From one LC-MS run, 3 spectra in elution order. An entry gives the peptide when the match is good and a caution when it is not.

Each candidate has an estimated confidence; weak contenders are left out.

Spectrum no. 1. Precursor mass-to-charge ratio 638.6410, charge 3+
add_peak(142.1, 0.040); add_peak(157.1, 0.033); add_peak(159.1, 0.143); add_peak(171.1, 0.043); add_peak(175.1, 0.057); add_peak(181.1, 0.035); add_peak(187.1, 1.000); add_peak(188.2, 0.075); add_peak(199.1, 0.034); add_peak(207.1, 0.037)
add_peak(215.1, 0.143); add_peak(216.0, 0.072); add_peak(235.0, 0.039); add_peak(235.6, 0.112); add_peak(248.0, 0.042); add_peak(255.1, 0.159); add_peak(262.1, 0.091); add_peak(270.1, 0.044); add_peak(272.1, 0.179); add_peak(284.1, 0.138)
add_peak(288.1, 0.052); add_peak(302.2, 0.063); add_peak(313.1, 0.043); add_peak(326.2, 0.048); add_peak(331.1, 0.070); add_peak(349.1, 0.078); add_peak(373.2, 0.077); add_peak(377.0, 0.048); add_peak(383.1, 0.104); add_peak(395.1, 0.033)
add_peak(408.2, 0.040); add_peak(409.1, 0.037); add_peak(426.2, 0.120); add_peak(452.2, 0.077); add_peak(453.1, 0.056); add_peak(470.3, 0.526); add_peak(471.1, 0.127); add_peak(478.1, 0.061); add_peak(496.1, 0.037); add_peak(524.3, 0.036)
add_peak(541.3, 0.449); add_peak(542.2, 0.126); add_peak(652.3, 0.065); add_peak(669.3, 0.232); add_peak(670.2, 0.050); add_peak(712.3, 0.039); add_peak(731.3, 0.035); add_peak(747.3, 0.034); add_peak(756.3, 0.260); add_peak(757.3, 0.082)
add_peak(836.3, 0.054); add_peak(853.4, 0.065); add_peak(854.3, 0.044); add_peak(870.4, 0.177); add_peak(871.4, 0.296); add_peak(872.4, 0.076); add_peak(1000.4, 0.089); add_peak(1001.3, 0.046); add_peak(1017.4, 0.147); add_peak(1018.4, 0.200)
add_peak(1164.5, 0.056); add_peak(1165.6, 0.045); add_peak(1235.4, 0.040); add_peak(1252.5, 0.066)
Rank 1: TISVTC(cam)SFFN(deam)SQAPTPR (probable, 95%)
Modified residues: carbamidomethylation on C6 and deamidation on N10 | Matched intensity: 71% | Bond coverage: 12 of 16 | Neutral mass: 1912.901 Da
Annotation:
add_peak(142.1, 0.040) = n/a; add_peak(157.1, 0.033) = y1-H2O; add_peak(159.1, 0.143) = n/a; add_peak(171.1, 0.043) = n/a; add_peak(175.1, 0.057) = y1; add_peak(181.1, 0.035) = n/a; add_peak(187.1, 1.000) = a2; add_peak(188.2, 0.075) = n/a; add_peak(199.1, 0.034) = n/a; add_peak(207.1, 0.037) = n/a
add_peak(215.1, 0.143) = b2; add_peak(216.0, 0.072) = n/a; add_peak(235.0, 0.039) = n/a; add_peak(235.6, 0.112) = y4++; add_peak(248.0, 0.042) = n/a; add_peak(255.1, 0.159) = y2-NH3; add_peak(262.1, 0.091) = n/a; add_peak(270.1, 0.044) = n/a; add_peak(272.1, 0.179) = y2; add_peak(284.1, 0.138) = b3-H2O
add_peak(288.1, 0.052) = n/a; add_peak(302.2, 0.063) = b3; add_peak(313.1, 0.043) = n/a; add_peak(326.2, 0.048) = n/a; add_peak(331.1, 0.070) = n/a; add_peak(349.1, 0.078) = n/a; add_peak(373.2, 0.077) = y3; add_peak(377.0, 0.048) = n/a; add_peak(383.1, 0.104) = n/a; add_peak(395.1, 0.033) = n/a
add_peak(408.2, 0.040) = n/a; add_peak(409.1, 0.037) = n/a; add_peak(426.2, 0.120) = n/a; add_peak(452.2, 0.077) = y4-H2O; add_peak(453.1, 0.056) = n/a; add_peak(470.3, 0.526) = y4; add_peak(471.1, 0.127) = y4 iso1; add_peak(478.1, 0.061) = n/a; add_peak(496.1, 0.037) = n/a; add_peak(524.3, 0.036) = y5-NH3
add_peak(541.3, 0.449) = y5; add_peak(542.2, 0.126) = y5 iso1; add_peak(652.3, 0.065) = y6-NH3; add_peak(669.3, 0.232) = y6; add_peak(670.2, 0.050) = y6 iso1; add_peak(712.3, 0.039) = n/a; add_peak(731.3, 0.035) = b7-H2O; add_peak(747.3, 0.034) = n/a; add_peak(756.3, 0.260) = y7; add_peak(757.3, 0.082) = n/a
add_peak(836.3, 0.054) = n/a; add_peak(853.4, 0.065) = y8-H2O; add_peak(854.3, 0.044) = n/a; add_peak(870.4, 0.177) = b16++; add_peak(871.4, 0.296) = y8; add_peak(872.4, 0.076) = y8 iso1; add_peak(1000.4, 0.089) = y9-H2O; add_peak(1001.3, 0.046) = y9-H2O iso1; add_peak(1017.4, 0.147) = n/a; add_peak(1018.4, 0.200) = y9
add_peak(1164.5, 0.056) = n/a; add_peak(1165.6, 0.045) = n/a; add_peak(1235.4, 0.040) = n/a; add_peak(1252.5, 0.066) = y11

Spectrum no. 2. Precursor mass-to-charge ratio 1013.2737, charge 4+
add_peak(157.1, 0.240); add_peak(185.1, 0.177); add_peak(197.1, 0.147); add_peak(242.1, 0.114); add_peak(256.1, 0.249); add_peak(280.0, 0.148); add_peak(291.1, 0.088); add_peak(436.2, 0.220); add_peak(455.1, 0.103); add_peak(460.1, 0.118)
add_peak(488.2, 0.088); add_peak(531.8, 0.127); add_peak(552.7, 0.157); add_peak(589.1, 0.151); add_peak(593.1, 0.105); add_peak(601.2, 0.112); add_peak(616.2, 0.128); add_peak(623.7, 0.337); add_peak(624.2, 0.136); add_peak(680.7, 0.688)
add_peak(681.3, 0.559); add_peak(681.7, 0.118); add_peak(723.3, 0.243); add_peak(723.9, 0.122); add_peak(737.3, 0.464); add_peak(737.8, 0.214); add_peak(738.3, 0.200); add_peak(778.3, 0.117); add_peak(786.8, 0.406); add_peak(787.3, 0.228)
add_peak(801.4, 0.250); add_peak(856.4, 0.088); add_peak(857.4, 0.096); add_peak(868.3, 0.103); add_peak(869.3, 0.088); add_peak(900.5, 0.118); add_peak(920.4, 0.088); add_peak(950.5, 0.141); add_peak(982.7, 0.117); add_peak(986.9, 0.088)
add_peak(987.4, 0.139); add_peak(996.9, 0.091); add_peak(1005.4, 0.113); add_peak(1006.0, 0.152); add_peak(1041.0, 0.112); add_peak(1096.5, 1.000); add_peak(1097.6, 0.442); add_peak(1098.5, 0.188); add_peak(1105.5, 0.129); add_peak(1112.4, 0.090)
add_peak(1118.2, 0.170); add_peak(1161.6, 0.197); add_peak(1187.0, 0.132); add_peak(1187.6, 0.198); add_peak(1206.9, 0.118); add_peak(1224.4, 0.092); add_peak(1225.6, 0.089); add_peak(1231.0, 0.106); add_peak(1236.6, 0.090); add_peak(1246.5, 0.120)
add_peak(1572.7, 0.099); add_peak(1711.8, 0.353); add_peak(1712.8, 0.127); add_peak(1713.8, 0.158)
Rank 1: AIAAHEADAVM(cam)VDGGLVYEAGLKPYNLKPVVAEFYGSK (unlikely, 25%); AIAAHEADAVMVD(cam)GGLVYEAGLKPYNLKPVVAEFYGSK (unlikely, 5%)
Positional isomers that this scan does not fully resolve.
Neutral mass: 4049.066 Da
Annotation (first sequence):
add_peak(157.1, 0.240) = a2; add_peak(185.1, 0.177) = b2; add_peak(197.1, 0.147) = n/a; add_peak(242.1, 0.114) = n/a; add_peak(256.1, 0.249) = b3; add_peak(280.0, 0.148) = n/a; add_peak(291.1, 0.088) = y3; add_peak(436.2, 0.220) = y4-H2O; add_peak(455.1, 0.103) = n/a; add_peak(460.1, 0.118) = n/a
add_peak(488.2, 0.088) = n/a; add_peak(531.8, 0.127) = n/a; add_peak(552.7, 0.157) = n/a; add_peak(589.1, 0.151) = n/a; add_peak(593.1, 0.105) = n/a; add_peak(601.2, 0.112) = y5; add_peak(616.2, 0.128) = n/a; add_peak(623.7, 0.337) = n/a; add_peak(624.2, 0.136) = n/a; add_peak(680.7, 0.688) = n/a
add_peak(681.3, 0.559) = n/a; add_peak(681.7, 0.118) = n/a; add_peak(723.3, 0.243) = n/a; add_peak(723.9, 0.122) = n/a; add_peak(737.3, 0.464) = y20+++; add_peak(737.8, 0.214) = n/a; add_peak(738.3, 0.200) = n/a; add_peak(778.3, 0.117) = n/a; add_peak(786.8, 0.406) = n/a; add_peak(787.3, 0.228) = n/a
add_peak(801.4, 0.250) = y7; add_peak(856.4, 0.088) = y15++; add_peak(857.4, 0.096) = n/a; add_peak(868.3, 0.103) = n/a; add_peak(869.3, 0.088) = n/a; add_peak(900.5, 0.118) = y8; add_peak(920.4, 0.088) = n/a; add_peak(950.5, 0.141) = n/a; add_peak(982.7, 0.117) = n/a; add_peak(986.9, 0.088) = n/a
add_peak(987.4, 0.139) = n/a; add_peak(996.9, 0.091) = n/a; add_peak(1005.4, 0.113) = y18++; add_peak(1006.0, 0.152) = n/a; add_peak(1041.0, 0.112) = n/a; add_peak(1096.5, 1.000) = y10; add_peak(1097.6, 0.442) = y10 iso1; add_peak(1098.5, 0.188) = n/a; add_peak(1105.5, 0.129) = y20++; add_peak(1112.4, 0.090) = n/a
add_peak(1118.2, 0.170) = n/a; add_peak(1161.6, 0.197) = n/a; add_peak(1187.0, 0.132) = n/a; add_peak(1187.6, 0.198) = y21++; add_peak(1206.9, 0.118) = n/a; add_peak(1224.4, 0.092) = n/a; add_peak(1225.6, 0.089) = n/a; add_peak(1231.0, 0.106) = n/a; add_peak(1236.6, 0.090) = b12 or y22++; add_peak(1246.5, 0.120) = n/a
add_peak(1572.7, 0.099) = n/a; add_peak(1711.8, 0.353) = y15; add_peak(1712.8, 0.127) = y15 iso1; add_peak(1713.8, 0.158) = n/a

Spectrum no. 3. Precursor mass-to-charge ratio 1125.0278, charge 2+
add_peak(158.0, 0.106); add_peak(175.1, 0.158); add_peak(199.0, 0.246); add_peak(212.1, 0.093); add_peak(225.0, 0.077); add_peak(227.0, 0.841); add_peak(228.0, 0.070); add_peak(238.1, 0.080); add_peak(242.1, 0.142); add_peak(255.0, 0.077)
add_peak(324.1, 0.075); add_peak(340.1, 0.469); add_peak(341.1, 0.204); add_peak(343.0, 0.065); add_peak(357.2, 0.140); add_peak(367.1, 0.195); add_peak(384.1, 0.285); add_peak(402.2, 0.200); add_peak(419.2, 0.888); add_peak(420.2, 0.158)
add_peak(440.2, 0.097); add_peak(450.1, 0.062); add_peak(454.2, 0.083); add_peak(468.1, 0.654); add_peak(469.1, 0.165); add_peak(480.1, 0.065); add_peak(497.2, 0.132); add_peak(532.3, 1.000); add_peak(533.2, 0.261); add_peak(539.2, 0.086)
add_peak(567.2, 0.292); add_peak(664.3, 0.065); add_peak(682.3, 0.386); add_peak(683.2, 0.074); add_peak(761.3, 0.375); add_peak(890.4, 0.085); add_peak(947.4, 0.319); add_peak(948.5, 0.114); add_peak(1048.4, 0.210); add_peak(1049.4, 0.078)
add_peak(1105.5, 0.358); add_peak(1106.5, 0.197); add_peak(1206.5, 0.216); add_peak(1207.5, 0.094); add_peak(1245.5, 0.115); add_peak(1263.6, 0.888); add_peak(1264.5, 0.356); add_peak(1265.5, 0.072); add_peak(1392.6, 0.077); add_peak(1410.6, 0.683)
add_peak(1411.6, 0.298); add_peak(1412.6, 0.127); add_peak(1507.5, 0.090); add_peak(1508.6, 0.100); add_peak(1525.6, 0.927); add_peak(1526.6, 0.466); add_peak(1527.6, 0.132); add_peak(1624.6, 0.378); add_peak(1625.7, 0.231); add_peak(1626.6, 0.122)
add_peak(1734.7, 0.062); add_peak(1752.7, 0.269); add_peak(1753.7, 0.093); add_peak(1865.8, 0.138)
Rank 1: (carb)-NPELQVDFGTGTGEGGDIPFR (possible, 50%)
Neutral mass: 2248.041 Da
Annotation:
add_peak(158.0, 0.106) = b1; add_peak(175.1, 0.158) = y1; add_peak(199.0, 0.246) = n/a; add_peak(212.1, 0.093) = n/a; add_peak(225.0, 0.077) = n/a; add_peak(227.0, 0.841) = a2; add_peak(228.0, 0.070) = n/a; add_peak(238.1, 0.080) = b2-NH3; add_peak(242.1, 0.142) = n/a; add_peak(255.0, 0.077) = b2
add_peak(324.1, 0.075) = n/a; add_peak(340.1, 0.469) = n/a; add_peak(341.1, 0.204) = n/a; add_peak(343.0, 0.065) = n/a; add_peak(357.2, 0.140) = n/a; add_peak(367.1, 0.195) = b3-NH3; add_peak(384.1, 0.285) = b3; add_peak(402.2, 0.200) = y3-NH3; add_peak(419.2, 0.888) = y3; add_peak(420.2, 0.158) = y3 iso1
add_peak(440.2, 0.097) = n/a; add_peak(450.1, 0.062) = n/a; add_peak(454.2, 0.083) = n/a; add_peak(468.1, 0.654) = n/a; add_peak(469.1, 0.165) = n/a; add_peak(480.1, 0.065) = b4-NH3; add_peak(497.2, 0.132) = b4; add_peak(532.3, 1.000) = y4; add_peak(533.2, 0.261) = y4 iso1; add_peak(539.2, 0.086) = n/a
add_peak(567.2, 0.292) = n/a; add_peak(664.3, 0.065) = n/a; add_peak(682.3, 0.386) = n/a; add_peak(683.2, 0.074) = n/a; add_peak(761.3, 0.375) = y7; add_peak(890.4, 0.085) = y8; add_peak(947.4, 0.319) = y9; add_peak(948.5, 0.114) = y9 iso1; add_peak(1048.4, 0.210) = y10; add_peak(1049.4, 0.078) = y10 iso1
add_peak(1105.5, 0.358) = y11; add_peak(1106.5, 0.197) = y11 iso1; add_peak(1206.5, 0.216) = y12; add_peak(1207.5, 0.094) = y12 iso1; add_peak(1245.5, 0.115) = y13-H2O; add_peak(1263.6, 0.888) = y13; add_peak(1264.5, 0.356) = y13 iso1; add_peak(1265.5, 0.072) = n/a; add_peak(1392.6, 0.077) = y14-H2O; add_peak(1410.6, 0.683) = y14
add_peak(1411.6, 0.298) = y14 iso1; add_peak(1412.6, 0.127) = n/a; add_peak(1507.5, 0.090) = y15-H2O; add_peak(1508.6, 0.100) = y15-NH3; add_peak(1525.6, 0.927) = y15; add_peak(1526.6, 0.466) = y15 iso1; add_peak(1527.6, 0.132) = n/a; add_peak(1624.6, 0.378) = y16; add_peak(1625.7, 0.231) = y16 iso1; add_peak(1626.6, 0.122) = n/a
add_peak(1734.7, 0.062) = y17-H2O; add_peak(1752.7, 0.269) = y17; add_peak(1753.7, 0.093) = y17 iso1; add_peak(1865.8, 0.138) = y18

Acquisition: Protease used: trypsin. The method of fragmentation was HCD. Fragments were measured at unit resolution, so match them within 0.5 m/z.